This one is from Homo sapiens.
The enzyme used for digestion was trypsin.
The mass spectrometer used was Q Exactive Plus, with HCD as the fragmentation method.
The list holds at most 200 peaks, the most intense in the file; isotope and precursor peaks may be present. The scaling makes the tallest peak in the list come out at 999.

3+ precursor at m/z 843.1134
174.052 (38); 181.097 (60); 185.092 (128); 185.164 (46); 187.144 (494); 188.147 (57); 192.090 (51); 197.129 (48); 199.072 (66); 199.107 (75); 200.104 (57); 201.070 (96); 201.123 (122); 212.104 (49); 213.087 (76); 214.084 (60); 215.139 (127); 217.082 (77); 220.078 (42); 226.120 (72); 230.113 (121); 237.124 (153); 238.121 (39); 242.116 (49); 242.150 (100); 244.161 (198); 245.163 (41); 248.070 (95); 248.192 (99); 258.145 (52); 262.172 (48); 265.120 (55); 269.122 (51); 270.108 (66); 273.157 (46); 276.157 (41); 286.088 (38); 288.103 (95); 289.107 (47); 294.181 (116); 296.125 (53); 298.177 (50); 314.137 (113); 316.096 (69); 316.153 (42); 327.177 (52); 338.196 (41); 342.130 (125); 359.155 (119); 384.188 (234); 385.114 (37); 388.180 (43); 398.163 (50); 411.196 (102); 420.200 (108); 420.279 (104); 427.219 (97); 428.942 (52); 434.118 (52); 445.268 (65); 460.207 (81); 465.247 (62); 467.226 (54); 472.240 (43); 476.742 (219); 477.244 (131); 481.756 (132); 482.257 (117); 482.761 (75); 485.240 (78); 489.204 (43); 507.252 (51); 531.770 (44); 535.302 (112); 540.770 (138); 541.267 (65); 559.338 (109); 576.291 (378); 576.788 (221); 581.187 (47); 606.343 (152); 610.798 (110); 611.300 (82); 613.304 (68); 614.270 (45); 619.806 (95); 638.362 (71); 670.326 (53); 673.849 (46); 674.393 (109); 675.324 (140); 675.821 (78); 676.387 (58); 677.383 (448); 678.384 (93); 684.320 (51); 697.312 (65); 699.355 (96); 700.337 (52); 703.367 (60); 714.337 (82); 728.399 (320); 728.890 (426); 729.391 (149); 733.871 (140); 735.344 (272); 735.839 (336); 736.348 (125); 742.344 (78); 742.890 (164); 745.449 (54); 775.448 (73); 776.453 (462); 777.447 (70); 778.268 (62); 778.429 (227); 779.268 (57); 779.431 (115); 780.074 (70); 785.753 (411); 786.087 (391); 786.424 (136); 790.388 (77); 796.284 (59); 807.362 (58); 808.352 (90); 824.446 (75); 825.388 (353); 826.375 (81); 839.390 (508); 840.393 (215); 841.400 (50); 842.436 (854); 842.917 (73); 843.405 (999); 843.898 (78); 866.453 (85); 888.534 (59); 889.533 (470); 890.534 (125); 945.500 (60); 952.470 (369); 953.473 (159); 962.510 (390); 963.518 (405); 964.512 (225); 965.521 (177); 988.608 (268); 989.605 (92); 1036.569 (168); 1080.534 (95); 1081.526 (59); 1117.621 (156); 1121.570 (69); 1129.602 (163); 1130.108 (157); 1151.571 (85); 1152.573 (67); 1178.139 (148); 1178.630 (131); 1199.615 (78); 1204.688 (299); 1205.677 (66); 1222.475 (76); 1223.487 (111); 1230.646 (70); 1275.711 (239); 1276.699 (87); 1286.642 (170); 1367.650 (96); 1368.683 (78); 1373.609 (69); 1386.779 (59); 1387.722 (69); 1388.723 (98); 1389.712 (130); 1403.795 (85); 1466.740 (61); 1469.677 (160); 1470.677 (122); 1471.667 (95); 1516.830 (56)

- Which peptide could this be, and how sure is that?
  TAPPVTNNSEIQASEVLVAADK[Label:13C(6)15N(2)]EK[Label:13C(6)15N(2)]
How sure: almost certain, 99%

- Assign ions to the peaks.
  - a3, 242.15
- internal-PPV, 294.18
- internal-PVT, 298.18
- internal-SEV, 316.15
- y3, 420.28
- y8(2+), 445.27
- y4, 535.30
- y10(2+), 559.34
- y5, 606.34
- y12(2+), 638.36
- y6, 677.38
- y6+i, 678.38
- y7, 776.45
- y22(3+), 785.75
- y22(3+)+i, 786.09
- y22(3+)+2i, 786.42
- y8, 889.53
- y8+i, 890.53
- y9, 988.61
- y9+i, 989.61
- y21(2+), 1129.60
- y21(2+)+i, 1130.11
- y22(2+), 1178.14
- y11, 1204.69
- y12, 1275.71
- y13, 1403.80
- y14, 1516.83